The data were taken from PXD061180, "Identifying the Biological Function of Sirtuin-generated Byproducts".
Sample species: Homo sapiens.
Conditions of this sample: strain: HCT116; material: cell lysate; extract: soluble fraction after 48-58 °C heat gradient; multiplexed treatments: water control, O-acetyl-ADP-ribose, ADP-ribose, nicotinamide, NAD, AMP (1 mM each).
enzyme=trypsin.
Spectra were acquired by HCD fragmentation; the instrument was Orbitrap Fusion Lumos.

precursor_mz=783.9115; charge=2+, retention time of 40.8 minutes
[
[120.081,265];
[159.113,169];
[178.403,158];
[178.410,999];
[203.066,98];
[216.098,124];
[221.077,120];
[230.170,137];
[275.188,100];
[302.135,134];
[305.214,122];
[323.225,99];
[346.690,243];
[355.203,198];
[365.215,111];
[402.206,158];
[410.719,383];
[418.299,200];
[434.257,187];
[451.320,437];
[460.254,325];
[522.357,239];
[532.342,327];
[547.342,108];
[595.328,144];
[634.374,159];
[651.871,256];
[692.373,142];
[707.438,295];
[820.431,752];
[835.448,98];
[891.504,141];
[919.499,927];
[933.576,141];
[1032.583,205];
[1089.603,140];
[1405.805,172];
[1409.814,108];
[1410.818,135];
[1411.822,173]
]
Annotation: y2-H2O = 203.07; internal GAS = 216.10; y2 = 221.08; y3-H2O = 302.14; tag ion = 305.21; b1 = 418.30; b2 = 532.34; b3 = 692.37; b4 = 820.43; a5 = 891.50; b5 = 919.50; b6 = 1032.58; b7 = 1089.60
Putative IDs:
1. [+304.2071]-LNC[+57.0215]QVIGASVDS (0.99)
Elemental formula: C59[13C]7H112N16[15N]2O23S | Precursor mass error: +2.6 ppm | Explained intensity: 36% | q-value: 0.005 | Measured neutral mass: 1565.808 Da | Residues the ladder does not order: A8-V10, D11-S12